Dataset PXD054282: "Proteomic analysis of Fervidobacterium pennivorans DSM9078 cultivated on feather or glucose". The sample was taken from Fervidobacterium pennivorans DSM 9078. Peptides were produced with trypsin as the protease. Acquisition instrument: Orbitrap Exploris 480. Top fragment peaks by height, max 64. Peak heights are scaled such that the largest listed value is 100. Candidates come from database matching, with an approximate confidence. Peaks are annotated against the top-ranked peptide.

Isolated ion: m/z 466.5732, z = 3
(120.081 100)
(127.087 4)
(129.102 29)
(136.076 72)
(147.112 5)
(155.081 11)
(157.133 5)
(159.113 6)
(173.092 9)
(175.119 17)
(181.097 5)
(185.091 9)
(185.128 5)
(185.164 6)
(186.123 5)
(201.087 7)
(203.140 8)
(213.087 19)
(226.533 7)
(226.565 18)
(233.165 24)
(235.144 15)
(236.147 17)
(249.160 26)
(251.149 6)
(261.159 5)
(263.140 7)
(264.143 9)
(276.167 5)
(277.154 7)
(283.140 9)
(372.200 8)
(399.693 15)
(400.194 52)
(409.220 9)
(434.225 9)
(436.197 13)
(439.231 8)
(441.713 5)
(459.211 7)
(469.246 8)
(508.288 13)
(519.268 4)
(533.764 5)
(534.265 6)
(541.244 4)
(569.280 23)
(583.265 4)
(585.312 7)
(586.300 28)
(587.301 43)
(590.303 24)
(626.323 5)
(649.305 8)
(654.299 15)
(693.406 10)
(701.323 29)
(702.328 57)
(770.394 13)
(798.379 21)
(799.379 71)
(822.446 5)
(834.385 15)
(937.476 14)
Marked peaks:
ion	m/z
y1 +R	175.119
y3 +FS	409.220
y4 +V	508.288
y6 +GK	693.406
y7 +E	822.446
y8 +N[Deamidated]	937.476
y8²⁺	469.246
y9²⁺ +E	533.764
y10²⁺ +A	569.280
b2 +FL	261.159
a2	233.165
immonium F	120.081
Ranked matches:
1. FLAEN[Deamidated]EGKVFSR	confident, 98%
Modifications: deamidation on N5 | Formula: C63H96N16O20 | Monoisotopic mass: 1396.6987 Da | Explained intensity: 22% | Backbone bonds with an ion: 8 of 11 | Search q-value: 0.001 | Source protein: Response regulator with CheY-like receiver domain and winged-helix DNA-binding domain (Ferpe_0080, H9U9P9) | Location: 171-182 | Organism: Fervidobacterium pennivorans | Precursor neutral mass: 1396.698 Da